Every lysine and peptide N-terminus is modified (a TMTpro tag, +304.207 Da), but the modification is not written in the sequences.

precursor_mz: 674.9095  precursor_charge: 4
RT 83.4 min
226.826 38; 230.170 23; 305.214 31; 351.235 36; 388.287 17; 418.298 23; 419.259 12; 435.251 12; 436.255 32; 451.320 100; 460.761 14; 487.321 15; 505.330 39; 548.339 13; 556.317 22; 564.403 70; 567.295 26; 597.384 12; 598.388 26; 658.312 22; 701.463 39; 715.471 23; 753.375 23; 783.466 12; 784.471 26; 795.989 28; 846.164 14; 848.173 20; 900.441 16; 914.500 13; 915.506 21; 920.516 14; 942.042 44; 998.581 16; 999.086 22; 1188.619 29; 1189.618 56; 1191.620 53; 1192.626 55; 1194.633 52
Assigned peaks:
451.320,y1 +K
564.403,y2 +L
701.463,y3 +H
351.235,y3²⁺
418.298,b1 +L
505.330,b2 +S
715.471,b4 +PL
795.989,b9²⁺
942.042,b11²⁺ +YE
998.581,b12²⁺ +I
487.321,b2-H2O
305.214,intact tag
999.086,b12²⁺ 13C
Call: LSPLSQLKDYEIHLK
How sure: firm
Other possibilities: -
Mods: only the fixed ones
Molecular formula: C106[13C]21H209N23[15N]6O33
Calculated mass: 2695.6094 Da
Error: -0.2 ppm
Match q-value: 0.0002
Source protein: Putative soluble lytic transglycosylase (mltE, Q6MNV6)
Protein's organism: Bdellovibrio bacteriovorus
Precursor neutral mass: 2695.609 Da
Order not shown by the fragments: P3-L4, S5-D9, Y10-E11

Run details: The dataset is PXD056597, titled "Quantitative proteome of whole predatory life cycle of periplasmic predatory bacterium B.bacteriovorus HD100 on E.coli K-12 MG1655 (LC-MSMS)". The sample was taken from Bdellovibrio bacteriovorus HD100. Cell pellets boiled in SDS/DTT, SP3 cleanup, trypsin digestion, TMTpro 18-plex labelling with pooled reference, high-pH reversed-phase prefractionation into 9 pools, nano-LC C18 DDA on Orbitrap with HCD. Recorded for this sample: strain: HD100 and K-12 MG1655; material: cell pellet; genotype: wild type; medium: Ca/HEPES buffer. Digestion was done with trypsin. Recorded on Orbitrap Fusion Lumos.